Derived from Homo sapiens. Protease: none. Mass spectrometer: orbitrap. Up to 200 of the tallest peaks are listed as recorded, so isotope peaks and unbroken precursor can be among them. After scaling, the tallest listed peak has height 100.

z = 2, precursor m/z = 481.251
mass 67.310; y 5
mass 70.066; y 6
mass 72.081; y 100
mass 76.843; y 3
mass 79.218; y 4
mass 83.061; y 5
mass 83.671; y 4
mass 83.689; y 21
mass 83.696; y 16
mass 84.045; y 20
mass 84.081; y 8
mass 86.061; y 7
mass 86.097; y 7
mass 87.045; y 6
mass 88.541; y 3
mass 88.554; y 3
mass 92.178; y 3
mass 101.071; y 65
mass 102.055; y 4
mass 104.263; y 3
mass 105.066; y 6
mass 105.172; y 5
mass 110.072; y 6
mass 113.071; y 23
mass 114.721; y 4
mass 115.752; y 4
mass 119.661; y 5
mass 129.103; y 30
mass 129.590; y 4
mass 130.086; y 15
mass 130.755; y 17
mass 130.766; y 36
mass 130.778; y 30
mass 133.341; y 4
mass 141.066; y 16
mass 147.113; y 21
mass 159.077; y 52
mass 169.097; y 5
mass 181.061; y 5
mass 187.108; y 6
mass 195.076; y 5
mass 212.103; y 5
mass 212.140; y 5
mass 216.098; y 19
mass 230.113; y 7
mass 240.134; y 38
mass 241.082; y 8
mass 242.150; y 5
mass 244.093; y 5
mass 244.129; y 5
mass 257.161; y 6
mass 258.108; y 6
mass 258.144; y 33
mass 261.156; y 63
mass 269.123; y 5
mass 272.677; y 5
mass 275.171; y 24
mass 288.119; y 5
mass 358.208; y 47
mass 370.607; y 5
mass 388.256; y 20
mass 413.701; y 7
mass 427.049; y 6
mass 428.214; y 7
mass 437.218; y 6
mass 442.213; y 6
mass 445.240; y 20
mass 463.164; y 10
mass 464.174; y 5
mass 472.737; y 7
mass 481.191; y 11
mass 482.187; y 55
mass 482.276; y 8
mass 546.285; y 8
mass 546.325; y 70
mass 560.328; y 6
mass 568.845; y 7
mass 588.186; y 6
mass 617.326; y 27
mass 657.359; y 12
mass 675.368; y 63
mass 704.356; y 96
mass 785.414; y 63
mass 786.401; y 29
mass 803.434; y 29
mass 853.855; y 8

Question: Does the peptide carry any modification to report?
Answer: None to report.

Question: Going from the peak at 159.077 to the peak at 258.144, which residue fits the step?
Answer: The two peaks differ by 99.067; this matches valine (V), residue mass 99.068.

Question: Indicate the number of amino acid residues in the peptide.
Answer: 10 amino acid residues.

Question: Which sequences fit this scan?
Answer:
1) GTVSATSPNK (secure, 99%)

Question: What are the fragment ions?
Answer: imm. P = 70.07, imm. V = 72.08, imm. K-NH3 = 84.08, y1-H2O = 129.10, y1-NH3 = 130.09, b2-H2O = 141.07, y1 = 147.11, b2 = 159.08, internal-VS-H2O = 169.10, internal-VS = 187.11, internal-PN = 212.10, b3-H2O = 240.13, y2-NH3 = 244.13, b3 = 258.14, y2 = 261.16, y3 = 358.21, y4-NH3 = 428.21, y4 = 445.24, precursor-NH3 2+ = 472.74, y5 = 546.29, y6 = 617.33, y7 = 704.36, y8-H2O = 785.41, y8-NH3 = 786.40

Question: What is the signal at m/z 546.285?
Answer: The signal at m/z 546.285 corresponds to y5, namely the last 5 residues (TSPNK), charge 1+.

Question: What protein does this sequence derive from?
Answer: HMG box-containing protein 1 (HBP1, O60381), residues 424 to 433.